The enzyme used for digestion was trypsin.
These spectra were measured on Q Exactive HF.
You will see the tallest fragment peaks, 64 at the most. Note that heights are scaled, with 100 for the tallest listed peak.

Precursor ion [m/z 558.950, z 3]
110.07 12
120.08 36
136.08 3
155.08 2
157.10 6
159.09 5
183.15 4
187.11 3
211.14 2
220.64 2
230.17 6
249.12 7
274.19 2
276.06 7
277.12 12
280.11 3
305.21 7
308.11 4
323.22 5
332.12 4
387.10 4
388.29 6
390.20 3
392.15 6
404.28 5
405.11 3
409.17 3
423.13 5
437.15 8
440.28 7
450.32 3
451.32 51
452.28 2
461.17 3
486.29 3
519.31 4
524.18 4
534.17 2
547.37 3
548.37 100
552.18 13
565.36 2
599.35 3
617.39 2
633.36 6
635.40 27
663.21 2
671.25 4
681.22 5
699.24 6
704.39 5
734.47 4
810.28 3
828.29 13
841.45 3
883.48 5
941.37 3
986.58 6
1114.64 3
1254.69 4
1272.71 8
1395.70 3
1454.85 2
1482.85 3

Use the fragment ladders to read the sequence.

Precursor: m/z 558.950; charge: 3+; neutral mass: 1673.828 Da.

Start at 19.018 (water plus a proton) and follow the y series from the C-terminus:
y1 451.32: +432.30 = K(+304.21)
y2 548.37: +97.05 = P
y3 635.40: +87.03 = S
y4 734.47: +99.07 = V
Mass difference, last y ion to MH+: 940.37 = residues left unassigned

Series: b; read from: N-terminus; start: a proton (1.007):
b2 277.12: +276.11 = a gap consistent with E + F
b3 392.15: +115.03 = D
b4 552.18: +160.03 = C(+57.02)
b5 699.24: +147.06 = F
b6 828.29: +129.05 = E
b7 941.37: +113.08 = L/I

These steps get as far as [276.11 Da]DC[Carbamidomethyl]FELVSPK[TMTpro], leaving the gaps open. L stands for leucine or isoleucine, which have the same mass.

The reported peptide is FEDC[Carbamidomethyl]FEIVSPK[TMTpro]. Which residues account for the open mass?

FE weighs 276.111, for the gap of 276.11.
Its calculated mass is 1673.830 Da, and the precursor gives 1673.828.

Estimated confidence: 0.99
Ion assignments:
y1	451.32
y2	548.37
y3	635.40
y4	734.47
b2	277.12
b3	392.15
b4	552.18
b5	699.24
b6	828.29
b7	941.37
y3-H2O	617.39
b4-H2O	534.17
b6-H2O	810.28
a2	249.12
a4	524.18
a5	671.25
int(VS)	187.11
int(DC[Carbamidomethyl])	276.06
int(C[Carbamidomethyl]F-CO)	280.11
int(C[Carbamidomethyl]F)	308.11
int(EDC[Carbamidomethyl]-H2O)	387.10
int(FEI)	390.20
int(EDC[Carbamidomethyl])	405.11
int(DC[Carbamidomethyl]F)	423.13
int(C[Carbamidomethyl]FE)	437.15
imm. F	120.08
intact tag	305.21